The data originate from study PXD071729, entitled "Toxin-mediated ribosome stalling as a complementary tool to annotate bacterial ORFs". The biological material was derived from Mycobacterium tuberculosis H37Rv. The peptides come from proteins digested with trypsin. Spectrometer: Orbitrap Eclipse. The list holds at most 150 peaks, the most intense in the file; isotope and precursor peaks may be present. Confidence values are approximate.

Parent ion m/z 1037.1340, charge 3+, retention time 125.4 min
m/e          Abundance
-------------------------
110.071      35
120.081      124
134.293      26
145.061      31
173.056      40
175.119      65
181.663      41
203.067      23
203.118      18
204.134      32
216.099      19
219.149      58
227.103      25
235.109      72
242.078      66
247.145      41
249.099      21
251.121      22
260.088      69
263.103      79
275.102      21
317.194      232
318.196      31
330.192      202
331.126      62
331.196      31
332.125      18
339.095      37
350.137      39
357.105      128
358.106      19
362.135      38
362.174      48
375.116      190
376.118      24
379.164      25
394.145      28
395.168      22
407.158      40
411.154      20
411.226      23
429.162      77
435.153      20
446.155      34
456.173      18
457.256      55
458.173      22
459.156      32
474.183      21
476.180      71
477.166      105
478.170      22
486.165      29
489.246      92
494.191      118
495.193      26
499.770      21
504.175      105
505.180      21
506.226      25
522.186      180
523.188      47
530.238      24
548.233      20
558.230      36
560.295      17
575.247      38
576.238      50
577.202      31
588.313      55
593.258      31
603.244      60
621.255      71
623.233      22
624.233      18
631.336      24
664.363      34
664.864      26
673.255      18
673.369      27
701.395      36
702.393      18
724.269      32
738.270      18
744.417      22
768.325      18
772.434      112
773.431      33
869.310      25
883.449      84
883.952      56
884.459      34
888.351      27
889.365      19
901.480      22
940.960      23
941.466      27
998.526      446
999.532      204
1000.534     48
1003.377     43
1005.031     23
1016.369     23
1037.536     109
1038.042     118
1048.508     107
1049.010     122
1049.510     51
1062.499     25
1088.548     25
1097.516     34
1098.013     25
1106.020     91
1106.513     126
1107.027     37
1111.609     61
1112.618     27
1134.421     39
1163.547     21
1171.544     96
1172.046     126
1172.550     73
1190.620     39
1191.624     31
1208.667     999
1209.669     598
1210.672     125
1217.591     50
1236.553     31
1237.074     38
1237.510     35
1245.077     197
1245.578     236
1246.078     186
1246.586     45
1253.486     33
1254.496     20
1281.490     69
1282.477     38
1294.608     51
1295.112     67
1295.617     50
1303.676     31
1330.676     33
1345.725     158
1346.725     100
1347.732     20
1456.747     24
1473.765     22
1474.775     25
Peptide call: DGSDFVFMDSQDYEQHPLPEALVGDAAR [firm, 99%]
Mods: none | Monoisotopic mass: 3108.3771 Da | Error: +1.0 ppm | Matched intensity: 76% | Bond coverage: 21 of 27 | From protein: Elongation factor P (efp, P9WNM3) | Protein positions: 76-103 | Protein's organism: Mycobacterium tuberculosis | Precursor neutral mass: 3108.380 Da
Assigned peaks:
m/z 110.071: Imm-H
m/z 120.081: Imm-F
m/z 145.061: a2
m/z 173.056: b2
m/z 175.119: y1
m/z 203.067: internal SD
m/z 216.099: internal SQ
m/z 219.149: internal FV-CO
m/z 227.103: internal PE
m/z 235.109: internal DF-CO
m/z 242.078: b3-H2O
m/z 247.145: internal FV
m/z 260.088: b3
m/z 263.103: internal DF
m/z 317.194: y3
m/z 318.196: y3 M+1
m/z 331.126: internal DSQ
m/z 332.125: internal SDF-H2O
m/z 350.137: internal SDF
m/z 357.105: b4-H2O
m/z 358.106: b4-H2O M+1
m/z 362.174: internal DFV
m/z 375.116: b4
m/z 376.118: b4 M+1
m/z 394.145: internal FMD
m/z 395.168: internal EQH
m/z 407.158: internal QDY
m/z 411.226: internal LPEA
m/z 446.155: internal DSQD
m/z 489.246: y5
m/z 494.191: a5
m/z 495.193: a5 M+1
m/z 499.770: y10^2+
m/z 504.175: b5-H2O
m/z 505.180: b5-H2O M+1
m/z 522.186: b5
m/z 523.188: b5 M+1
m/z 558.230: internal YEQH
m/z 588.313: y6
m/z 593.258: a6
m/z 603.244: b6-H2O
m/z 621.255: b6
m/z 664.363: y13-H2O^2+
m/z 664.864: y13-H2O^2+ M+1
m/z 673.369: y13^2+
m/z 701.395: y7
m/z 702.393: y7 M+1
m/z 768.325: b7
m/z 772.434: y8
m/z 773.431: y8 M+1
m/z 883.449: y16^2+
m/z 883.952: y16^2+ M+1
m/z 884.459: y16^2+ M+2
m/z 901.480: y9
m/z 940.960: y17^2+
m/z 941.466: y17^2+ M+1
m/z 998.526: y10
m/z 999.532: y10 M+1
m/z 1000.534: y10 M+2
m/z 1048.508: y19^2+
m/z 1049.010: y19^2+ M+1
m/z 1049.510: y19^2+ M+2
m/z 1097.516: y20-NH3^2+
m/z 1098.013: y20-NH3^2+ M+1
m/z 1106.020: y20^2+
m/z 1106.513: y20^2+ M+1
m/z 1111.609: y11
m/z 1112.618: y11 M+1
m/z 1171.544: y21^2+
m/z 1172.046: y21^2+ M+1
m/z 1172.550: y21^2+ M+2
m/z 1208.667: y12
m/z 1209.669: y12 M+1
m/z 1210.672: y12 M+2
m/z 1236.553: y22-NH3^2+
m/z 1245.077: y22^2+
m/z 1245.578: y22^2+ M+1
m/z 1246.078: y22^2+ M+2
m/z 1246.586: y22^2+ M+3
m/z 1294.608: y23^2+
m/z 1295.112: y23^2+ M+1
m/z 1295.617: y23^2+ M+2
m/z 1345.725: y13
m/z 1346.725: y13 M+1
m/z 1347.732: y13 M+2
m/z 1456.747: y14-NH3